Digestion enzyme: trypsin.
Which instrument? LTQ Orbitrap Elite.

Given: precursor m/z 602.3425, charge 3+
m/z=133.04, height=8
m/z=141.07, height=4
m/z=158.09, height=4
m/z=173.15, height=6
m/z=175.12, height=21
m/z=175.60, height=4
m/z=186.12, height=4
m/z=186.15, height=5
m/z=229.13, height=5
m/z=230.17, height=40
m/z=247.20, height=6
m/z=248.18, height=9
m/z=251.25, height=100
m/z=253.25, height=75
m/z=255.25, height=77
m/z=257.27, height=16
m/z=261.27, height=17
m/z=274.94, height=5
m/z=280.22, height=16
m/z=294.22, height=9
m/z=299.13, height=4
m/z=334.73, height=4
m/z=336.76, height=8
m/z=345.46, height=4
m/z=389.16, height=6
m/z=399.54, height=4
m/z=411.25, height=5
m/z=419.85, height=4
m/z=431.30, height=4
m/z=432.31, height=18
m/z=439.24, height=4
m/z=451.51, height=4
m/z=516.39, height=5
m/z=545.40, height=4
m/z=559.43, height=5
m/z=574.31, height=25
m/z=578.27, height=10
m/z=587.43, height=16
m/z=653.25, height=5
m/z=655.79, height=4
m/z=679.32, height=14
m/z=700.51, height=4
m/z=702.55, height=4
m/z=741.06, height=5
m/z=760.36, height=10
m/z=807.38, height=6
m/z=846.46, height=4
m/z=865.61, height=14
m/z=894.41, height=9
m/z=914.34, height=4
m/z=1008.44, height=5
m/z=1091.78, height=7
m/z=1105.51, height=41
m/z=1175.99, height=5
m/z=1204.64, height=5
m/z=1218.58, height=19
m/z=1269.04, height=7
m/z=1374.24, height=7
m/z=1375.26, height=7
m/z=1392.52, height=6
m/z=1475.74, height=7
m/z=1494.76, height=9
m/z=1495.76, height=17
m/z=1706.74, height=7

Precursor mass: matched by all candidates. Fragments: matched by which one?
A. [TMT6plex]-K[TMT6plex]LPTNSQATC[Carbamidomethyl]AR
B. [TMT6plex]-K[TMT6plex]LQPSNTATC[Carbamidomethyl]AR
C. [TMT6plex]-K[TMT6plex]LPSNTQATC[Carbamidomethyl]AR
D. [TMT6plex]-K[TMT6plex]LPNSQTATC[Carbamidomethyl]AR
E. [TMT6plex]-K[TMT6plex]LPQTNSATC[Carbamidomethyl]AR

D, peptide [TMT6plex]-K[TMT6plex]LPNSQTATC[Carbamidomethyl]AR. Series b and y, matched ions: 8 for A, 8 for B, 9 for C, 11 for D and 8 for E.

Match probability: 90%
Labelled peaks:
| m/z | ion |
|---|---|
| 175.12 | y(1) |
| 578.27 | y(5) |
| 679.32 | y(6) |
| 807.38 | y(7) |
| 894.41 | y(8) |
| 1008.44 | y(9) |
| 1105.51 | y(10) |
| 1218.58 | y(11) |
| 587.43 | b(1) |
| 294.22 | b(1) 2+ |
| 700.51 | b(2) |
| 158.09 | y(1)-NH3 |
| 229.13 | y(2)-NH3 |
| 389.16 | y(3)-NH3 |
| 559.43 | a(1) |
| 299.13 | PNS internal |
| 133.04 | imm. C(cam) |
| 230.17 | whole tag |